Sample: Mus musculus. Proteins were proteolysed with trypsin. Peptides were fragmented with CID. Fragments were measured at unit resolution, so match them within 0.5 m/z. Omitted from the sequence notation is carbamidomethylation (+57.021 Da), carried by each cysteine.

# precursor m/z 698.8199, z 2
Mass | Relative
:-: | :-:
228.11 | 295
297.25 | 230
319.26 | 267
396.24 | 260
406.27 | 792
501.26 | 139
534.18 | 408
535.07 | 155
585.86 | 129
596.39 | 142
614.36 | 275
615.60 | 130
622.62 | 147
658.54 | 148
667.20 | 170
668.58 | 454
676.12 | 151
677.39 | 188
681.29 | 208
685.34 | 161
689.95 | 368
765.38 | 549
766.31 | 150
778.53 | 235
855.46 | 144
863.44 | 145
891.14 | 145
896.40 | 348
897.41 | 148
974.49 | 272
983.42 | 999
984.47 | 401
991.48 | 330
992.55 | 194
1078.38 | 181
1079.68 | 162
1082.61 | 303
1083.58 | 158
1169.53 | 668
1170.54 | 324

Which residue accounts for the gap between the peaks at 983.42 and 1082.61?
With a residue mass of 99.07, valine (V) matches the gap of 99.19.

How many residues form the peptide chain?
Number of residues: 14.

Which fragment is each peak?
319.26 y3
406.27 y4
534.18 y6
765.38 y8
896.40 y9
983.42 y10
1082.61 y11
1169.53 y12
228.11 b2
501.26 b5
863.44 b8
991.48 b10
1078.38 b11
677.39 y7-NH3
297.25 b3-H2O
396.24 b4-H2O
614.36 b6-H2O
685.34 b7-H2O
974.49 b10-NH3
689.95 parent-H2O^2
535.07 y6 M+1
766.31 y8 M+1
897.41 y9 M+1
984.47 y10 M+1
992.55 b10 M+1
1083.58 y11 M+1
1170.54 y12 M+1

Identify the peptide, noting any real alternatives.
1) NISVSMACGASSGR (99%)

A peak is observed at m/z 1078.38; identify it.
For m/z 1078.38, the assignment is b11: the first 11 residues (NISVSMACGAS), charge 1+.

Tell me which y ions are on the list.
y3, y4, y6, y8, y9, y10, y11 and y12.

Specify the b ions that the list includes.
b2, b5, b8, b10 and b11.

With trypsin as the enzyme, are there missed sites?
Count: 0.